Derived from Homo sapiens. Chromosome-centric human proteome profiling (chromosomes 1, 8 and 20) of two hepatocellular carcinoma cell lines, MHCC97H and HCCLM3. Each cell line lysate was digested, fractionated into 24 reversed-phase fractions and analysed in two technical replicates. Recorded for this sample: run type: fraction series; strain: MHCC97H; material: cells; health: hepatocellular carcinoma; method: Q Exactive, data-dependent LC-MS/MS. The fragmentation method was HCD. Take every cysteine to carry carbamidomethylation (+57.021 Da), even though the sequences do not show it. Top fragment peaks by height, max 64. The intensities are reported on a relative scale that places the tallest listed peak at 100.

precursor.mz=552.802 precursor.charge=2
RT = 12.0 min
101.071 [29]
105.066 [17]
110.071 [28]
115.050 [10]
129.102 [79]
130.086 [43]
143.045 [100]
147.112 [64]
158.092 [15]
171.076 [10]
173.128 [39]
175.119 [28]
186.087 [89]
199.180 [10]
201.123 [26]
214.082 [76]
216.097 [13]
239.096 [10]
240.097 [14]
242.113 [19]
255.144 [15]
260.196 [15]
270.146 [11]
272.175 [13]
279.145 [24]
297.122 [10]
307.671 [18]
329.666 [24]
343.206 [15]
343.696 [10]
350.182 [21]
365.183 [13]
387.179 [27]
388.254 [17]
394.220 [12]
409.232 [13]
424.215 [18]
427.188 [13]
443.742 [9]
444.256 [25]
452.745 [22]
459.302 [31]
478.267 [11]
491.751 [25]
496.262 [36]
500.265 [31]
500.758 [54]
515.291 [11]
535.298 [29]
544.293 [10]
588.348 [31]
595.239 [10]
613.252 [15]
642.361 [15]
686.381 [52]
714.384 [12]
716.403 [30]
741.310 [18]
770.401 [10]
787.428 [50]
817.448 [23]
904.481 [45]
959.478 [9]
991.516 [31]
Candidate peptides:
#1 LSSTQEGVRK [0.99]
PTMs: none | Molecular formula: C45H81N15O17 | Explained intensity: 35% | Species: Homo sapiens | Residues whose order the peaks leave open: G7-R9
Peak annotations:
101.071 [29] immonium Q
105.066 [17] ?
110.071 [28] ?
115.050 [10] ?
129.102 [79] y1-H2O+
130.086 [43] y1-NH3+
143.045 [100] ?
147.112 [64] y1+
158.092 [15] ?
171.076 [10] ?
173.128 [39] a2+
175.119 [28] ?
186.087 [89] ?
199.180 [10] ?
201.123 [26] b2+
214.082 [76] ?
216.097 [13] ?
239.096 [10] ?
240.097 [14] ?
242.113 [19] ?
255.144 [15] ?
260.196 [15] ?
270.146 [11] b3-H2O+
272.175 [13] ?
279.145 [24] ?
297.122 [10] ?
307.671 [18] ?
329.666 [24] ?
343.206 [15] ?
343.696 [10] ?
350.182 [21] ?
365.183 [13] ?
387.179 [27] ?
388.254 [17] ?
394.220 [12] ?
409.232 [13] y7++
424.215 [18] ?
427.188 [13] ?
443.742 [9] y8-H2O++
444.256 [25] ?
452.745 [22] y8++
459.302 [31] y4+
478.267 [11] ?
491.751 [25] ?
496.262 [36] y9++
500.265 [31] ?
500.758 [54] ?
515.291 [11] ?
535.298 [29] ?
544.293 [10] precursor-NH3++
588.348 [31] y5+
595.239 [10] ?
613.252 [15] ?
642.361 [15] ?
686.381 [52] ?
714.384 [12] ?
716.403 [30] y6+
741.310 [18] ?
770.401 [10] ?
787.428 [50] ?
817.448 [23] y7+
904.481 [45] y8+
959.478 [9] ?
991.516 [31] y9+